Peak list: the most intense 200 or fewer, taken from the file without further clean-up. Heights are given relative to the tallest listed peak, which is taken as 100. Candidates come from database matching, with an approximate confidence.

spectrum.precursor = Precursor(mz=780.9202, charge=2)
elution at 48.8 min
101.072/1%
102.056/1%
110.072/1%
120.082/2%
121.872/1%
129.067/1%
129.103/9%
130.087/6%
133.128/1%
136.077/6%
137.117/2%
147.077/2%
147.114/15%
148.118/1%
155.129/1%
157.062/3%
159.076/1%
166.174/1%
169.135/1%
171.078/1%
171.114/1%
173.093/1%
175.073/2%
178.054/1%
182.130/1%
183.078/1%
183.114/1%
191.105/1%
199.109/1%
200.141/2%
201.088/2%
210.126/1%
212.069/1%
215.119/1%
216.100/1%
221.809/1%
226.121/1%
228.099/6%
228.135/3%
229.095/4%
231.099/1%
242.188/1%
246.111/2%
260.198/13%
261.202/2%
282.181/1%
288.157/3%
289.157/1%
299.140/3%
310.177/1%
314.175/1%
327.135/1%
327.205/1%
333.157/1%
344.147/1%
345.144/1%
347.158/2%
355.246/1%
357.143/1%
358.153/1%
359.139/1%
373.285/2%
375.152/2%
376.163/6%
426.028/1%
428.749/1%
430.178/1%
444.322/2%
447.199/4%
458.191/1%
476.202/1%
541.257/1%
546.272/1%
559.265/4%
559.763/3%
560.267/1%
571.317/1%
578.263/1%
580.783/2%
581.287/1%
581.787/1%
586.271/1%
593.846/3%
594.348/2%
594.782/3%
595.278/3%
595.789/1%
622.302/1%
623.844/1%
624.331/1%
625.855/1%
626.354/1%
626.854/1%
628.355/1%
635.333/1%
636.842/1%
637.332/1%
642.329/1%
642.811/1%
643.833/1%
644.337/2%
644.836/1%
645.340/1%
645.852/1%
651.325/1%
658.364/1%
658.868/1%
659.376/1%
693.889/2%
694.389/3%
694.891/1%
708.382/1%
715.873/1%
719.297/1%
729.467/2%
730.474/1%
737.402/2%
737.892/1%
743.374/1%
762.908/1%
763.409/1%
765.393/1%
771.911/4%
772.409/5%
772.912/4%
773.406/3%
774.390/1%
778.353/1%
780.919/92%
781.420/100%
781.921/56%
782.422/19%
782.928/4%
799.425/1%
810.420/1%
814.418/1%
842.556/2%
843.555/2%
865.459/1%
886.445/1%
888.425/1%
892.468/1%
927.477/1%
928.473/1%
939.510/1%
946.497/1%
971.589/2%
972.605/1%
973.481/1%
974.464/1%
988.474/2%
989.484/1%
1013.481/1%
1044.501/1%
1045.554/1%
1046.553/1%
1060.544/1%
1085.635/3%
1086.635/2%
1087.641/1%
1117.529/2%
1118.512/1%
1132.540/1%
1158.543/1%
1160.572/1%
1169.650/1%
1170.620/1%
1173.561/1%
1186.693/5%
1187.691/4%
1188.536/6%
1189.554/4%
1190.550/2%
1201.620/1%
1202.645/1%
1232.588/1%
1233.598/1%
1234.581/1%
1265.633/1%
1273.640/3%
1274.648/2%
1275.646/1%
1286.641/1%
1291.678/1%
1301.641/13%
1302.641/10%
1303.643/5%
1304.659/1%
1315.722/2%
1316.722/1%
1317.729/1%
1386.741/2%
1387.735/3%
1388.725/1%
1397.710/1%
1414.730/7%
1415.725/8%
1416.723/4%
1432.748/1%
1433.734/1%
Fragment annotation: 102.056 -> Imm-E, 129.103 -> y1-H2O, 130.087 -> y1-NH3, 147.077 -> a2, 147.114 -> y1, 148.118 -> y1 isotope, 157.062 -> b2-H2O, 159.076 -> int. SA, 173.093 -> int. AE-CO, 175.073 -> b2, 183.078 -> int. AE-H2O, 201.088 -> int. AE, 216.100 -> int. TN, 228.099 -> b3-H2O, 231.099 -> int. ET, 242.188 -> y2-H2O, 246.111 -> b3, 260.198 -> y2, 261.202 -> y2 isotope, 314.175 -> int. EAL, 345.144 -> int. ETN, 347.158 -> a4, 357.143 -> b4-H2O, 373.285 -> y3, 375.152 -> b4, 444.322 -> y4, 458.191 -> b5-H2O, 476.202 -> b5, 559.265 -> b10++, 559.763 -> b10++ isotope, 560.267 -> b10++ 2nd isotope, 586.271 -> b11-NH3++, 593.846 -> y10++, 594.348 -> y10++ isotope, 594.782 -> b11++, 595.278 -> b11++ isotope, 642.329 -> b12-H2O++, 642.811 -> b12-NH3++, 651.325 -> b12++, 658.364 -> y11++, 658.868 -> y11++ isotope, 659.376 -> y11++ 2nd isotope, 693.889 -> y12++, 694.389 -> y12++ isotope, 694.891 -> y12++ 2nd isotope, 719.297 -> b7, 729.467 -> y6, 730.474 -> y6 isotope, 737.402 -> y13++, 771.911 -> p-H2O++, 772.409 -> p-NH3++, 772.912 -> p-NH3++ isotope, 780.919 -> p++, 781.420 -> p++ isotope, 781.921 -> p++ 2nd isotope, 782.422 -> p++ 3rd isotope, 842.556 -> y7, 843.555 -> y7 isotope, 971.589 -> y8, 988.474 -> b9, 989.484 -> b9 isotope, 1085.635 -> y9, 1086.635 -> y9 isotope, 1087.641 -> y9 2nd isotope, 1117.529 -> b10, 1169.650 -> y10-NH3, 1186.693 -> y10, 1187.691 -> y10 isotope, 1273.640 -> a12, 1274.648 -> a12 isotope, 1275.646 -> a12 2nd isotope, 1301.641 -> b12, 1302.641 -> b12 isotope, 1303.643 -> b12 2nd isotope, 1315.722 -> y11, 1316.722 -> y11 isotope, 1317.729 -> y11 2nd isotope, 1397.710 -> b13-NH3, 1414.730 -> b13, 1415.725 -> b13 isotope, 1416.723 -> b13 2nd isotope
Ranked matches: {"SSAETNELREALLK": "high"}
Mods: none
Chemical formula: C65H113N19O25
Error: +6.6 ppm
Backbone bonds with an ion: 13 of 13
Protein match: NEDD4-binding protein 1 (N4BP1, O75113)
Location: 850-863
Measured neutral mass: 1559.826 Da

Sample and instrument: The origin of the sample is Homo sapiens. Experimental condition: extract: whole proteome; method: triplex SILAC (light/medium/heavy), basic reversed-phase fractionation, Q Exactive; silac mix: light DMSO, medium lenalidomide 1 uM, heavy lenalidomide 10 uM; fraction: 21. Proteins were proteolysed with trypsin. MS2 fragmentation method: HCD.